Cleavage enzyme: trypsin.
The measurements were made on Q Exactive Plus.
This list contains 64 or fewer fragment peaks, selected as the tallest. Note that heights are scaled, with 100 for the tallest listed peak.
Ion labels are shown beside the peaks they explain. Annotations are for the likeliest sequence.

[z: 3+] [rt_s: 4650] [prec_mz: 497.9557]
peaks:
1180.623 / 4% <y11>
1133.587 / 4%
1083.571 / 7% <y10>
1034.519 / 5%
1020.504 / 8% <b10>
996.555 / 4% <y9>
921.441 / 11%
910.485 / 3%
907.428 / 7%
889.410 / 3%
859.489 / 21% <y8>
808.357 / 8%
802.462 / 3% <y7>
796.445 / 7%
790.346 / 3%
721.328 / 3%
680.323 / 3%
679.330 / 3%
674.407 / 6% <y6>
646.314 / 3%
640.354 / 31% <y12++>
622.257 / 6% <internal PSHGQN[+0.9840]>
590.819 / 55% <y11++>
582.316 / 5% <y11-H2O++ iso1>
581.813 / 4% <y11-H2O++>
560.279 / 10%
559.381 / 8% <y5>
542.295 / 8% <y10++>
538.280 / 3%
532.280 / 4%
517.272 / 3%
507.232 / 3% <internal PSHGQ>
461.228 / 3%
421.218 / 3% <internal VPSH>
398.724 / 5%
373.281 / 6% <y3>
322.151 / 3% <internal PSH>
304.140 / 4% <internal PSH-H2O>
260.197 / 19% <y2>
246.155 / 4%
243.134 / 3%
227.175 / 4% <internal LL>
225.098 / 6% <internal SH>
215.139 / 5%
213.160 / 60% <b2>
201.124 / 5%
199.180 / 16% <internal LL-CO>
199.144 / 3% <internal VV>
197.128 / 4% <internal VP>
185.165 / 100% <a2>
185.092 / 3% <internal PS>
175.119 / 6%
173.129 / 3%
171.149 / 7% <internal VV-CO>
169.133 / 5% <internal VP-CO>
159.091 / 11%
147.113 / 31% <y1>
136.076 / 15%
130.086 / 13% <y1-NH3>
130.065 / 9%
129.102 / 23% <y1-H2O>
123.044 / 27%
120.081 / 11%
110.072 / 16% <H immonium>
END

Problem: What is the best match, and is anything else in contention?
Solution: LVVPSHGQN[+0.9840]SVLLK (0.99)

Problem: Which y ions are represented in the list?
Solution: y1, y2, y3, y5, y6, y7, y8, y9, y10, y11 and y12.

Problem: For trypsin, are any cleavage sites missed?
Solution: The peptide contains none.

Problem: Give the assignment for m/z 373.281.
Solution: The ion at m/z 373.281 is y3, corresponding to the last 3 residues (LLK), charge 1+.

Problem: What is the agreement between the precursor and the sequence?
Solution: The calculated m/z equals 497.9558; accordingly, the error equals -0.3 ppm.